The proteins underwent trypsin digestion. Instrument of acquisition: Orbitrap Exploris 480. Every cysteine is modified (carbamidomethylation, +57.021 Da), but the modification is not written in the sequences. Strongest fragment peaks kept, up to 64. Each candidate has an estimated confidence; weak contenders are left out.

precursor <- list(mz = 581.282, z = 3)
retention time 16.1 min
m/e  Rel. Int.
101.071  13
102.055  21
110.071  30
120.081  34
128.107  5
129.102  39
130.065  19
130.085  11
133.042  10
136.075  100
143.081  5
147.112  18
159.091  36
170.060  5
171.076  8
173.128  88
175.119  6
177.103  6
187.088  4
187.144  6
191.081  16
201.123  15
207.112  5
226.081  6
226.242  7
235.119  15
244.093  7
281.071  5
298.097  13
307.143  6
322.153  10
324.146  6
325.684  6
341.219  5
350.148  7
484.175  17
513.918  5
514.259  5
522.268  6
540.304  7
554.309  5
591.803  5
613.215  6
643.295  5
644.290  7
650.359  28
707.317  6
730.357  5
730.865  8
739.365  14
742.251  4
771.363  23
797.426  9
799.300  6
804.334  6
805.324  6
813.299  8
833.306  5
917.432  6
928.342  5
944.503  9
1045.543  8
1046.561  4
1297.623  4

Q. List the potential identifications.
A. TVPM(ox)DHTFFPSYRK
Conf.: confident, 99%

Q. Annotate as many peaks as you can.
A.
110.071  H immonium
120.081  F immonium
129.102  y1-18
130.085  y1-17
136.075  Y immonium
147.112  y1
173.128  a2
201.123  b2
325.684  y5(2+)
591.803  y9(2+)
650.359  y5
739.365  y12-64(2+)
771.363  y12(2+)
797.426  y6
944.503  y7
1045.543  y8
1297.623  y10

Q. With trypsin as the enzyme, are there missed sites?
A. 1: after R13.

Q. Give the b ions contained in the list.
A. b2.

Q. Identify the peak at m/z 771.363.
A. The ion observed at m/z 771.363 is y12(2+). It represents the last 12 residues (PMDHTFFPSYRK), charge 2+.